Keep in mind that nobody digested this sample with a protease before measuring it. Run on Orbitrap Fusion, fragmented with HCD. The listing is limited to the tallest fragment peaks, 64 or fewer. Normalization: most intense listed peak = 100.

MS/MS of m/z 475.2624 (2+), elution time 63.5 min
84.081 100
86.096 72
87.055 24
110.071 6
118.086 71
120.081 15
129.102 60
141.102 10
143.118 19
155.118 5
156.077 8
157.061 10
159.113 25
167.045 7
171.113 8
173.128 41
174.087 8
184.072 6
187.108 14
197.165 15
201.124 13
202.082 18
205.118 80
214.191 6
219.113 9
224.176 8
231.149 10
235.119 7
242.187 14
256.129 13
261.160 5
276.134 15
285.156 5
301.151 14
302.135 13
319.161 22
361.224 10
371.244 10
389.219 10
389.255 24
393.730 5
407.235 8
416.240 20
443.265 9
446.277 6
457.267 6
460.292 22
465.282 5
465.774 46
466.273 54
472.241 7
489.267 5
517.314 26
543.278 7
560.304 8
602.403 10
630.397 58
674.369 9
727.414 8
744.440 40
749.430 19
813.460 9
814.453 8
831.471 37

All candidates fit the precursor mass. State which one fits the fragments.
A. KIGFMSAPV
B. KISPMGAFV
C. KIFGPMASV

Selected: C, KIFGPMASV. Matched b and y ion counts: 3 for A, 2 for B and 6 for C.

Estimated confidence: 0.99
Peak annotations:
- imm K-NH3, 84.081
- y2, 205.118
- imm L/I, 86.096
- y1, 118.086
- b3, 389.255
- imm F, 120.081
- y2-H2O, 187.108
- b2, 242.187
- b3-H2O, 371.244
- b6, 674.369
- b2-H2O, 224.176
- a2, 214.191
- b4, 446.277
Likely interfering peptide: KLFAGINSV [z=2] - y3 319.161, b4 460.292, y5 489.267, b5 517.314, y6 560.304, b6 630.397, b7 744.440, b8 831.471